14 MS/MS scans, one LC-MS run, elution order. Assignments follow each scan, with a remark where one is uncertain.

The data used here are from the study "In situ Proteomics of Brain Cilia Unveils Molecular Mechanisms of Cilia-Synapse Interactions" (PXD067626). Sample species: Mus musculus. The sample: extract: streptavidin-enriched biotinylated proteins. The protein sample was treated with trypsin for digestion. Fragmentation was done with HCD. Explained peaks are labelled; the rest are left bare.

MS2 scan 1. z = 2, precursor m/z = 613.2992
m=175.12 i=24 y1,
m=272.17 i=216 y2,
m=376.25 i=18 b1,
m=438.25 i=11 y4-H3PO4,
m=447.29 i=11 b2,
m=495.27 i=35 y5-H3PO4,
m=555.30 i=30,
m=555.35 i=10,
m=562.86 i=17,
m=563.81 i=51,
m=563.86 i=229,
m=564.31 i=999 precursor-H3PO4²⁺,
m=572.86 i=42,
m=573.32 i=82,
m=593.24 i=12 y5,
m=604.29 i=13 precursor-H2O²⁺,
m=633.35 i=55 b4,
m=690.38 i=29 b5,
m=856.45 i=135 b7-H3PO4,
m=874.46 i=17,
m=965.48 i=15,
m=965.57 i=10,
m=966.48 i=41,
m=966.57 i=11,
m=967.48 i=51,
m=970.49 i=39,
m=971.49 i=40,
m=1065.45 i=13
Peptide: [TMTpro]-AAGEGPS[Phospho]PR
Probability: 98%

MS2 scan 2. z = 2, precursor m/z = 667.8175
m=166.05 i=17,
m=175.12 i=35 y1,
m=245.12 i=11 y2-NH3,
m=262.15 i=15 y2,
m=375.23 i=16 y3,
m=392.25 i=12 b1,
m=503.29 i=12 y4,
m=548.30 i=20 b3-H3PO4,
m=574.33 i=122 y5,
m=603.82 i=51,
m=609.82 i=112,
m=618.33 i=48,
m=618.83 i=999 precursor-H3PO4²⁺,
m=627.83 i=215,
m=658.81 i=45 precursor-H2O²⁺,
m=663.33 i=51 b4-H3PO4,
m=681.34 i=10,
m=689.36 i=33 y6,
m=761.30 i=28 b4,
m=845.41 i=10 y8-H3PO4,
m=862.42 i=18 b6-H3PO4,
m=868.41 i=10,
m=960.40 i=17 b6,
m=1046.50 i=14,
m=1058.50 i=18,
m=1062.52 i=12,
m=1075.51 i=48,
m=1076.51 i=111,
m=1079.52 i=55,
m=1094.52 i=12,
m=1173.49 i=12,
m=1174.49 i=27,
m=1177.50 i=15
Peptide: [TMTpro]-SS[Phospho]SDAQLSR
Probability: 50%
Other contenders: [TMTpro]-SSS[Phospho]DAQLSR (45%)
The site of the modification is ambiguous.

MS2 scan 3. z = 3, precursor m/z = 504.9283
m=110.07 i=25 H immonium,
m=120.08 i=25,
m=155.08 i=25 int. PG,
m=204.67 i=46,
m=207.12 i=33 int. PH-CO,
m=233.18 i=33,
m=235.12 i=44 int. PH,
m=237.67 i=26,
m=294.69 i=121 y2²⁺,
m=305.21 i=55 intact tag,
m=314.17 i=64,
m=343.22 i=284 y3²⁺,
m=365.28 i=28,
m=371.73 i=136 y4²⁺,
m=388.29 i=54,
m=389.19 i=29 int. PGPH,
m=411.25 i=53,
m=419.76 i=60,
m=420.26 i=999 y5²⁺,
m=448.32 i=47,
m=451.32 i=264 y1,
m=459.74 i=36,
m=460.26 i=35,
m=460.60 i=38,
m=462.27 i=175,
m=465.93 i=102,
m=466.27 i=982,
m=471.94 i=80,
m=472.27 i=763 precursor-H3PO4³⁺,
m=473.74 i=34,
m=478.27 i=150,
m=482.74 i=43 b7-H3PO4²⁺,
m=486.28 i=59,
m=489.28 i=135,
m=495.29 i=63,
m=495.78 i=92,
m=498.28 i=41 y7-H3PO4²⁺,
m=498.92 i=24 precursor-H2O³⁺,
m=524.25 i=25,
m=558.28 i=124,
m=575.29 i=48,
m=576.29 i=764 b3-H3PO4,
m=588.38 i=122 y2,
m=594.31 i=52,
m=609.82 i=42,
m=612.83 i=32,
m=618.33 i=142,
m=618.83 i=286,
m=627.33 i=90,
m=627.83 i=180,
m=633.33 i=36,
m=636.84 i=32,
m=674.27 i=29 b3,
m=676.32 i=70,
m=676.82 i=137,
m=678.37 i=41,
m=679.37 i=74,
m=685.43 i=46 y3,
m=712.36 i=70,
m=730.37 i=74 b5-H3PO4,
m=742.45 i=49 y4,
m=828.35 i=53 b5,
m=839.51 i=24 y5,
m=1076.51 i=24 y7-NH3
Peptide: [TMTpro]-DSS[Phospho]PGPHK[TMTpro]
Probability: 80%
Other contenders: [TMTpro]-DS[Phospho]SPGPHK[TMTpro] (20%)
The site of the modification is ambiguous.

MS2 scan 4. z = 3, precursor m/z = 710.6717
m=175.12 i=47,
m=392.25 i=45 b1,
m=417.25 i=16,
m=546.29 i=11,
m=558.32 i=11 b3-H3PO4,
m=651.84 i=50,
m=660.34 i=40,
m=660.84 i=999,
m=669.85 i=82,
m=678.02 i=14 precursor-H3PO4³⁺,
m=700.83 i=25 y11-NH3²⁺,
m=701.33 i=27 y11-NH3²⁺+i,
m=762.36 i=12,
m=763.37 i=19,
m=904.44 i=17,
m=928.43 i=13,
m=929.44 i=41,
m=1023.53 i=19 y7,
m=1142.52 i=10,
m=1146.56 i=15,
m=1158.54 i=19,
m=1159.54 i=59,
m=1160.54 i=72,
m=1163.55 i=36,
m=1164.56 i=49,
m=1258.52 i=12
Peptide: [TMTpro]-SPS[Phospho]GGEHAPSEDSGK[TMTpro]
Probability: 45%

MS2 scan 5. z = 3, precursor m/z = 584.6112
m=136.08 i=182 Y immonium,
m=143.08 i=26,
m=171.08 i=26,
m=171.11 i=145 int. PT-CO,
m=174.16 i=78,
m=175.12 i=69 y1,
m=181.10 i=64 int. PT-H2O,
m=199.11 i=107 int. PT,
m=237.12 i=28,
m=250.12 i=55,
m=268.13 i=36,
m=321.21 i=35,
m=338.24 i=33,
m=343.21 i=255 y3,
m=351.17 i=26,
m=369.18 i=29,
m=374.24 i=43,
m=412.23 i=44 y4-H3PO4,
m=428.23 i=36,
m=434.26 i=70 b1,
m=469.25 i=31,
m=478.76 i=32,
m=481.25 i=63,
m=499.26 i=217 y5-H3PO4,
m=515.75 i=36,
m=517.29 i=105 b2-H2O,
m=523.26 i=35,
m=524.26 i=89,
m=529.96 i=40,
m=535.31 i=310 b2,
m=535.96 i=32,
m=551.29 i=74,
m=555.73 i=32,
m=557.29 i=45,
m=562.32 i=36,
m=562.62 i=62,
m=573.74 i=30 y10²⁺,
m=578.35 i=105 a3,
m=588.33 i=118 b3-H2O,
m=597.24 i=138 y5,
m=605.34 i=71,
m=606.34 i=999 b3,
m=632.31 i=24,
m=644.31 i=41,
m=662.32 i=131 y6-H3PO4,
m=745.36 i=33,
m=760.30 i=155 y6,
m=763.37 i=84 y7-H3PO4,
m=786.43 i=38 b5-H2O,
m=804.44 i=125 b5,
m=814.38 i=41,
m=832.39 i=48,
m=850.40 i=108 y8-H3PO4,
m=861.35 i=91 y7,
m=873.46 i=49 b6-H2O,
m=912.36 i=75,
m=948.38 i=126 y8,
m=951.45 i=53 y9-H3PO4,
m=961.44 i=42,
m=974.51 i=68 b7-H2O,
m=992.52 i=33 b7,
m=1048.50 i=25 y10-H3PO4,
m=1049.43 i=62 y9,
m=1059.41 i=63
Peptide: [TMTpro]-ETAPTSTYSS[Phospho]PAR
Probability: 98%

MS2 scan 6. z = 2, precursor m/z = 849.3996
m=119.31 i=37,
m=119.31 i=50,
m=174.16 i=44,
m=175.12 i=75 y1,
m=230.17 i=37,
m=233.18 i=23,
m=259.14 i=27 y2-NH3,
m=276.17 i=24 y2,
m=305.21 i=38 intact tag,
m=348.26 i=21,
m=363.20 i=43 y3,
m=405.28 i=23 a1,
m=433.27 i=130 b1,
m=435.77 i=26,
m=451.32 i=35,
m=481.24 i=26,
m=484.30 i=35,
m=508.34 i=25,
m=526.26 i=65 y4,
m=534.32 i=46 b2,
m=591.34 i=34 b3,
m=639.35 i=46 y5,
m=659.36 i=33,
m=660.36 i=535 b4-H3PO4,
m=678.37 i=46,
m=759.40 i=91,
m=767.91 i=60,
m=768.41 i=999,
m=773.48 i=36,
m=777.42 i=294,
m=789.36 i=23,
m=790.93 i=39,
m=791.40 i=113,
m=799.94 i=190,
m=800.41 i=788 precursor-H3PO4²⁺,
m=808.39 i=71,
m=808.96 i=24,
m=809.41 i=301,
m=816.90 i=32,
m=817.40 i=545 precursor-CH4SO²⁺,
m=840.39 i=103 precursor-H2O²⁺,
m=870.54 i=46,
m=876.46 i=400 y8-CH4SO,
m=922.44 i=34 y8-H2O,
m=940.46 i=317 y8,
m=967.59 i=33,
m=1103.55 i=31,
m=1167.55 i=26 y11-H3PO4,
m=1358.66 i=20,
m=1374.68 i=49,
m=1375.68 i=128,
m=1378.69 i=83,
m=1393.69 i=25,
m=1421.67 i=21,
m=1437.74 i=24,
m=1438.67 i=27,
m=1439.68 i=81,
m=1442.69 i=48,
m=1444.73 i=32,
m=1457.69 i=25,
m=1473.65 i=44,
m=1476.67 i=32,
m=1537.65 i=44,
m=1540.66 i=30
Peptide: [TMTpro]-QTGS[Phospho]PGM[Oxidation]IYSTR
Probability: 90%
Other contenders: [TMTpro]-QTGS[Phospho]P[Oxidation]GMIYSTR (5%)
The site of the modification is ambiguous.

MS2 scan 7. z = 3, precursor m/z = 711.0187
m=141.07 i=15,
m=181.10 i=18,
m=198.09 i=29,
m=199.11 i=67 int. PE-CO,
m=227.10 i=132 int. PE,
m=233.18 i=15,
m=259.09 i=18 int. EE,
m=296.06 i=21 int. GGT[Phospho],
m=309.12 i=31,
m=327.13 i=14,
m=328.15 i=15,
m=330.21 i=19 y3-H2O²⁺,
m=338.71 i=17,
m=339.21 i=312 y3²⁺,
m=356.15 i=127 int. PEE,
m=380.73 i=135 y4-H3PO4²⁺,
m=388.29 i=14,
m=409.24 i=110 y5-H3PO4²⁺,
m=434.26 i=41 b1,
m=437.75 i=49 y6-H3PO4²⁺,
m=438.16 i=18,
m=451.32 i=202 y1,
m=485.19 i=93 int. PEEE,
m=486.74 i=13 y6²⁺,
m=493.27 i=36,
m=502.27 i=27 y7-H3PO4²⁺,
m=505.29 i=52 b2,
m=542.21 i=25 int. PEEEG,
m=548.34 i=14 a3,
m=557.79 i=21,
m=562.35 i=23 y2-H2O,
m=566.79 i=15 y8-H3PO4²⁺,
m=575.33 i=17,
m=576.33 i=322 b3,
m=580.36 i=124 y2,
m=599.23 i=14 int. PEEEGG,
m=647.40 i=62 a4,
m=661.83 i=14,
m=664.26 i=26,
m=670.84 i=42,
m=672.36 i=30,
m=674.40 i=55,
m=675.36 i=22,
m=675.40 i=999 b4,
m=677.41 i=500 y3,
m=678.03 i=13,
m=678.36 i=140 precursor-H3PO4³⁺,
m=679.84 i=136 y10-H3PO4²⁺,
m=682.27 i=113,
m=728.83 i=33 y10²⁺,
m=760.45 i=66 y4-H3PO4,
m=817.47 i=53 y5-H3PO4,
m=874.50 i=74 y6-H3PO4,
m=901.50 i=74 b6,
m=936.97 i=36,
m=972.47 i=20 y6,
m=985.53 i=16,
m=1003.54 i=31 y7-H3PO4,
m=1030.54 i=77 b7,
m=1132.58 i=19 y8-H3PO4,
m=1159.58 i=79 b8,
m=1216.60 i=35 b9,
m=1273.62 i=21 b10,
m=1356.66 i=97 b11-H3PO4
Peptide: [TMTpro]-EAAVPEEEGGT[Phospho]PEK[TMTpro]
Probability: 99%

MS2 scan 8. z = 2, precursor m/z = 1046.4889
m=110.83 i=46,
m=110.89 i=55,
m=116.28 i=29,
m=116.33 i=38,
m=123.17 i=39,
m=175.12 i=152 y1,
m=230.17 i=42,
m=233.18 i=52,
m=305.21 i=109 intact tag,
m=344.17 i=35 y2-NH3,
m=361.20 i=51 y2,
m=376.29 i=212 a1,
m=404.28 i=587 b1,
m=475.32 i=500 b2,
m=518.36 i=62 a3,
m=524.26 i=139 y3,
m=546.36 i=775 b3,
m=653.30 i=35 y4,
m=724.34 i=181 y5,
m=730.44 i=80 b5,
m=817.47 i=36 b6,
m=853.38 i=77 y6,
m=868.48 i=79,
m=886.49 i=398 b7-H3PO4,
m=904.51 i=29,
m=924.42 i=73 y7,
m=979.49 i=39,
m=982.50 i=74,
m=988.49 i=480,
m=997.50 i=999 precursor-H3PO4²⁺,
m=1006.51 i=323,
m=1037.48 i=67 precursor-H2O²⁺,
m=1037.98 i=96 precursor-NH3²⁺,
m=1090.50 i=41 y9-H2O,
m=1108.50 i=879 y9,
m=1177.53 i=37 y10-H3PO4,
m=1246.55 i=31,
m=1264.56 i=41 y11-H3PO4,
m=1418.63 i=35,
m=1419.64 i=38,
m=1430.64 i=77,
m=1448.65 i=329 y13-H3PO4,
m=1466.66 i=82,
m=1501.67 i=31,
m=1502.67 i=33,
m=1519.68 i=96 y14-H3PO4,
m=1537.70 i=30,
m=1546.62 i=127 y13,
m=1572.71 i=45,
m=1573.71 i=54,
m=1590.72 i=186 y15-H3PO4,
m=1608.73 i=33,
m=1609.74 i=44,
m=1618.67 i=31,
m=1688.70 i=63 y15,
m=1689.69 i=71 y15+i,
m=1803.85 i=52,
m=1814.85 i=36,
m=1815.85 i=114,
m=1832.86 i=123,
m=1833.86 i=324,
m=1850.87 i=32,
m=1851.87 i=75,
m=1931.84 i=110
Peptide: [TMTpro]-VAAPSSS[Phospho]PSAEAEYWR
Probability: 95%

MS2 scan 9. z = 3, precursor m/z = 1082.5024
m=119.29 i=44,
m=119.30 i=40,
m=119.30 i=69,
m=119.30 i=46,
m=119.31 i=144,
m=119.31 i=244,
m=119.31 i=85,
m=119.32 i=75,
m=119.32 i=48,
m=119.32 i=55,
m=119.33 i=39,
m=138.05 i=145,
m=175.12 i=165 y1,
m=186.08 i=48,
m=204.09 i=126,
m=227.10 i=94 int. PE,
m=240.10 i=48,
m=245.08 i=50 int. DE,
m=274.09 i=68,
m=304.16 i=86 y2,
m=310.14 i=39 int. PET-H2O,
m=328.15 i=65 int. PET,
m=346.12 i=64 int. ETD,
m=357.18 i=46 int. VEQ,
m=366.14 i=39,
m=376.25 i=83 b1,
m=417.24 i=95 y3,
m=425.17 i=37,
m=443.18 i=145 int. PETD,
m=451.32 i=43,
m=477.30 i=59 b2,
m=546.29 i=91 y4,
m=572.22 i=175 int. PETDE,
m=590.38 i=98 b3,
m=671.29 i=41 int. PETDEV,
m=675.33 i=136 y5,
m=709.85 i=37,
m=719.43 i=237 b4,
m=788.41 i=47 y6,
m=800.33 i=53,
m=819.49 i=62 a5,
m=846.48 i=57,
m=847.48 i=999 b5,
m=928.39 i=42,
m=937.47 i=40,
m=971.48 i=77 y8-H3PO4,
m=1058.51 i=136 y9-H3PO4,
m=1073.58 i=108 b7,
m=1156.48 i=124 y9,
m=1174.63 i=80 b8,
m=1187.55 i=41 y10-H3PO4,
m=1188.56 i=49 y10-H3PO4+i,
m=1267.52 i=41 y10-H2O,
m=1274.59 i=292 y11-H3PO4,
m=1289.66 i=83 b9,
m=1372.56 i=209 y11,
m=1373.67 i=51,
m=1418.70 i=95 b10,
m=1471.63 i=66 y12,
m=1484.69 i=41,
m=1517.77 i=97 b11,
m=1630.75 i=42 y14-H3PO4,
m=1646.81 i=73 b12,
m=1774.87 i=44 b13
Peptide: [TMTpro]-ATLEQPETDEVEQVSESNS[Phospho]IEELER
Probability: 95%

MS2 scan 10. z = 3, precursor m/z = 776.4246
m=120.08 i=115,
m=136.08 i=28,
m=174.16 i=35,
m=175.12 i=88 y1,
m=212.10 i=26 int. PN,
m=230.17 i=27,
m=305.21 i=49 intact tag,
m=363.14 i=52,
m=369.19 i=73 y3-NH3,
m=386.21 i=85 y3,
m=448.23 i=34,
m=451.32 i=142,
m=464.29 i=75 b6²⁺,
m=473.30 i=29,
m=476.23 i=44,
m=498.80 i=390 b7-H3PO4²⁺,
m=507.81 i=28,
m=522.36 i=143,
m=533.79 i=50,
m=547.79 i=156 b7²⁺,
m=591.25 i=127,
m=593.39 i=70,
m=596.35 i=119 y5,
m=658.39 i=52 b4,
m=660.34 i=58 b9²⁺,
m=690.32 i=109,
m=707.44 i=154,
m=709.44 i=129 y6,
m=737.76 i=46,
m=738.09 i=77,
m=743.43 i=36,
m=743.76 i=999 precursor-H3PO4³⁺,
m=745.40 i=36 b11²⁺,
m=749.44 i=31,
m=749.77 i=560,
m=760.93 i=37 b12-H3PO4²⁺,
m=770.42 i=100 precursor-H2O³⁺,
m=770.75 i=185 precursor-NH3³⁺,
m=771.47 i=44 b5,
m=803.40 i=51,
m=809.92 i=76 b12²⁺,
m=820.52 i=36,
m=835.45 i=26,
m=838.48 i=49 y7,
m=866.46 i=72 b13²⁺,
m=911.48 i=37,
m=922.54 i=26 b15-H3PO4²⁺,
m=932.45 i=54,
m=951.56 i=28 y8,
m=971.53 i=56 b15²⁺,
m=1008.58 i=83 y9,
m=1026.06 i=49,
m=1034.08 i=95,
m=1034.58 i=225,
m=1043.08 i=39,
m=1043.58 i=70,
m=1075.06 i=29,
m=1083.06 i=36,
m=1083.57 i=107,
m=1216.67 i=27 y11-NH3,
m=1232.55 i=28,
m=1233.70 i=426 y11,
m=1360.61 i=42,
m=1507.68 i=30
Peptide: [TMTpro]-PQGAIRS[Phospho]PQGLELPLPNR
Probability: 99%

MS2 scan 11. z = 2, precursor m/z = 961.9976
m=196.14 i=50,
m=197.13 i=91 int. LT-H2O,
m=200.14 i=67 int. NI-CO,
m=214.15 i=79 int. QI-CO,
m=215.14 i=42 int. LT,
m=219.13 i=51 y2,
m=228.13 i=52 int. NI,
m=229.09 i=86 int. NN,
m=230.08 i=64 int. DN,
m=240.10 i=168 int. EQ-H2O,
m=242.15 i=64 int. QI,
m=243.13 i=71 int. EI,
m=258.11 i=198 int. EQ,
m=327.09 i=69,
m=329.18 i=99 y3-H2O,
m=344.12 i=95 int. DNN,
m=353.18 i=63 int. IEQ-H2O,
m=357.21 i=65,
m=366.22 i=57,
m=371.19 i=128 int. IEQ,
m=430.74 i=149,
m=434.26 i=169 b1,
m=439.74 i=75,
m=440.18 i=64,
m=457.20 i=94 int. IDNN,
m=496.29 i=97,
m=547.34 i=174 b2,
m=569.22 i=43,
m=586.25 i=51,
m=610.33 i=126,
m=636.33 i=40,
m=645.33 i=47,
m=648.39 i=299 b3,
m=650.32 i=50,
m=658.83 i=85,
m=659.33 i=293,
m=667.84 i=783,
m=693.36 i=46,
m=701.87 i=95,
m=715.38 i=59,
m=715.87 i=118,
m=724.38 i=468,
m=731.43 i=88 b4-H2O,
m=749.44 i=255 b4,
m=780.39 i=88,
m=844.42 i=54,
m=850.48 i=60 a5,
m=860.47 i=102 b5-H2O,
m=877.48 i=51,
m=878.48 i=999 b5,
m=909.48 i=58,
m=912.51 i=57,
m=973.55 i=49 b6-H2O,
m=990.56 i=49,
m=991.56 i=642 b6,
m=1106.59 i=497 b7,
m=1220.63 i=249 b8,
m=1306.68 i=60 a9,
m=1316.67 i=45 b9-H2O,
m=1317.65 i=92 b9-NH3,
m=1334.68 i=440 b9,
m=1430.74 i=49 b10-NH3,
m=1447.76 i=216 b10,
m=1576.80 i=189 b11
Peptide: [TMTpro]-ELTTEIDNNIEQIS
Probability: 99%

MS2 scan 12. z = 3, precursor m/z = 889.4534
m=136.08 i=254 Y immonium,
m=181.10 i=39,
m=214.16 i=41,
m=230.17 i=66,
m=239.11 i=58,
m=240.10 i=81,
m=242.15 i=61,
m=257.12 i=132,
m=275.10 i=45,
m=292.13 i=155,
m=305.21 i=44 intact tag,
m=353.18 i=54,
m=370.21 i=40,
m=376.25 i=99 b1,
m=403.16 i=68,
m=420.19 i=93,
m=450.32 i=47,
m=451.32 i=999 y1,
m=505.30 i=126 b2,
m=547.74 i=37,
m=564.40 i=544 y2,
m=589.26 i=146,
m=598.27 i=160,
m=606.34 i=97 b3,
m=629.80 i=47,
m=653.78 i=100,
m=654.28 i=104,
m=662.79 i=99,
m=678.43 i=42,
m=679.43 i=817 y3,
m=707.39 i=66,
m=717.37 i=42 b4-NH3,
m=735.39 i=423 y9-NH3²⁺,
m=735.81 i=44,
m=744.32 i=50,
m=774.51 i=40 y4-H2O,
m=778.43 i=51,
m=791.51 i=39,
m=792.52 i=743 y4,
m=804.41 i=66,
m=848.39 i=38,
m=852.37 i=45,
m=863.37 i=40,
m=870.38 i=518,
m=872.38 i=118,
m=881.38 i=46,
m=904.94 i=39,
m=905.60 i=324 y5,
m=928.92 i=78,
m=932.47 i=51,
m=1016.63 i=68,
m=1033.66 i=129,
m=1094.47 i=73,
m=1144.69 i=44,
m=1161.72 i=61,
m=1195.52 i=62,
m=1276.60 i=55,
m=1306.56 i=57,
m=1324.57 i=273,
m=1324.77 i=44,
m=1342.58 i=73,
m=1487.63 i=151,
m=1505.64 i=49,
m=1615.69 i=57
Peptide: [TMTpro]-AETQC[Carbamidomethyl]QSAEYEC[Carbamidomethyl]LLN[Deamidated]IK[TMTpro]
Probability: 40%

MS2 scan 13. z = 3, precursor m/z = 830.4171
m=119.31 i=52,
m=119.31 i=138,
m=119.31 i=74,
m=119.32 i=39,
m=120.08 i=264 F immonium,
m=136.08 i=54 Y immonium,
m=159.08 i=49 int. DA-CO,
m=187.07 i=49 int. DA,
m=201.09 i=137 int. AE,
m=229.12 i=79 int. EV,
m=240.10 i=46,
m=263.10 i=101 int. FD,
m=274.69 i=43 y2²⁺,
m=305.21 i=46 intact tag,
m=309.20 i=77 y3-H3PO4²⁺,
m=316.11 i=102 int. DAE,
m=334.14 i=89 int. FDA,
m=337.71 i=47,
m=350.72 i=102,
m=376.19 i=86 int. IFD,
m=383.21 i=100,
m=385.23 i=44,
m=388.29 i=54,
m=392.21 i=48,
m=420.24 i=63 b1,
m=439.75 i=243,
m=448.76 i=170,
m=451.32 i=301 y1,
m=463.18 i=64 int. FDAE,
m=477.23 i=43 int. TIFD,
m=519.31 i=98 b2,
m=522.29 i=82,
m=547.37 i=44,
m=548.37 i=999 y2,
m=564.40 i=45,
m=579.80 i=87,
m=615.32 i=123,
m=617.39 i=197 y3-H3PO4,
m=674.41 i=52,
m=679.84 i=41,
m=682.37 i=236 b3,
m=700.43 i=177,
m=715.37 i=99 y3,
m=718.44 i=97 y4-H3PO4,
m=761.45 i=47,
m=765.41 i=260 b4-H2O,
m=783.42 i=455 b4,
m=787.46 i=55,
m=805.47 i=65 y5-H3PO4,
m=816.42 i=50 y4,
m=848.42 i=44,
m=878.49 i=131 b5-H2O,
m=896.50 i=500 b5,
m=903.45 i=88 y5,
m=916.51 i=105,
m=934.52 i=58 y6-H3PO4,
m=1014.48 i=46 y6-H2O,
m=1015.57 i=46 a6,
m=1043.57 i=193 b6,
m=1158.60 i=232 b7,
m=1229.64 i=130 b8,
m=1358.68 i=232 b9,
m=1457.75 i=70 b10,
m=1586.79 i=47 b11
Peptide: [TMTpro]-DVYTIFDAEVESTS[Phospho]PK[TMTpro]
Probability: 99%

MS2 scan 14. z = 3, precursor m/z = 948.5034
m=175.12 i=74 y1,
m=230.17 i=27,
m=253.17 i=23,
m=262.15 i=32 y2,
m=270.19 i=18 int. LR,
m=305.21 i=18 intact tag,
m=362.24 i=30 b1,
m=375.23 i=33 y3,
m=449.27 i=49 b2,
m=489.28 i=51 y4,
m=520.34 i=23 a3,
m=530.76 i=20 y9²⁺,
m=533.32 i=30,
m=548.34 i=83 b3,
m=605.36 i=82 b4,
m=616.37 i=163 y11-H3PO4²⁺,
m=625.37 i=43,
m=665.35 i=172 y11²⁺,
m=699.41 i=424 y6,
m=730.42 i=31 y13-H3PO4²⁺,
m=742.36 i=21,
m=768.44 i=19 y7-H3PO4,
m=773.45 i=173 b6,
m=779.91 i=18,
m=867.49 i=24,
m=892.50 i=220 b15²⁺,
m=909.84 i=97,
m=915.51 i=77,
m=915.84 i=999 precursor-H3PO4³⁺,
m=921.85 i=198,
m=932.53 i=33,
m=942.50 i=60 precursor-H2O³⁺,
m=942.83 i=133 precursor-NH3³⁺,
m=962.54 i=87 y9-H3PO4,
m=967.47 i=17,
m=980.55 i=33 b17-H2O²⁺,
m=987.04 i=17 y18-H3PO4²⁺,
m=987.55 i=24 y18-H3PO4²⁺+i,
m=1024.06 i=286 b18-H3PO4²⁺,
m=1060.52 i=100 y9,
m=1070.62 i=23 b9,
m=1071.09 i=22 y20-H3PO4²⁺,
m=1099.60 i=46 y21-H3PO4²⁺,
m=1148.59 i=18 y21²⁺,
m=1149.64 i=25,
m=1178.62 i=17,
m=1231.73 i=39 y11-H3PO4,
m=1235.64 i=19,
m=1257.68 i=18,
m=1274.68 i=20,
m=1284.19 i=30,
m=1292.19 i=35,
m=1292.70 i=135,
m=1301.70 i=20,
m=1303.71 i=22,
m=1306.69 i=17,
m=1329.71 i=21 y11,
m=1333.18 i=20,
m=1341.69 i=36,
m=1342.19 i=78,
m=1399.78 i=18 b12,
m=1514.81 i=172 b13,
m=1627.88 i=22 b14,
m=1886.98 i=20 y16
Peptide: [TMTpro]-GSVGPAPSLSELDLRPPS[Phospho]PINLSR
Probability: 99%